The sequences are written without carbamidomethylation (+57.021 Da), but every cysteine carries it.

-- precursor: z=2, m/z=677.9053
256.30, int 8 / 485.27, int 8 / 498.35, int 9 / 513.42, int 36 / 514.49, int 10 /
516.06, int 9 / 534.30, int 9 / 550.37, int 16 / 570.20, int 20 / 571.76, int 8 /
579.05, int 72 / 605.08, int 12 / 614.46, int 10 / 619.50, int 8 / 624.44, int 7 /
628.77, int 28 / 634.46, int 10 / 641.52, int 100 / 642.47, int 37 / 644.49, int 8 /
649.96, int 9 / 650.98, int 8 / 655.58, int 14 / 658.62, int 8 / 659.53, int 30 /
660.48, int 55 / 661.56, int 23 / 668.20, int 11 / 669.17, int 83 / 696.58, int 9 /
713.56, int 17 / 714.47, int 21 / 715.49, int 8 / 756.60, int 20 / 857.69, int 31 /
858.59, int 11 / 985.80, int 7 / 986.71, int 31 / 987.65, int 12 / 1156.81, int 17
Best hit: VVGLQ[Deamidated]TDKPLKR
Confidence: high, 98%
Mods: deamidation on Q5
Formula: C60H107N17O18
Calculated monoisotopic mass: 1353.7980 Da
Matched intensity: 69%
Cleavages seen: 8 of 11
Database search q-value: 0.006
Stretches of unproven order: P9-R12
Matched peaks: 641.52 is y5, 669.17 is p-H2O^2+, 579.05 is y10^2+, 642.47 is y5 isotope, 513.42 is y4, 857.69 is y7, 986.71 is y8, 628.77 is y11^2+, 714.47 is b7, 570.20 is y10-H2O^2+, 756.60 is y6, 1156.81 is y10, 550.37 is y9^2+, 987.65 is y8 isotope, 858.59 is y7 isotope, 514.49 is y4 isotope, 498.35 is b5, 256.30 is b3, 619.50 is y11-H2O^2+, 715.49 is b7 isotope, 624.44 is y5-NH3

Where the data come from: Proteins were proteolysed with trypsin. Fragments were measured at unit resolution, so match them within 0.5 m/z.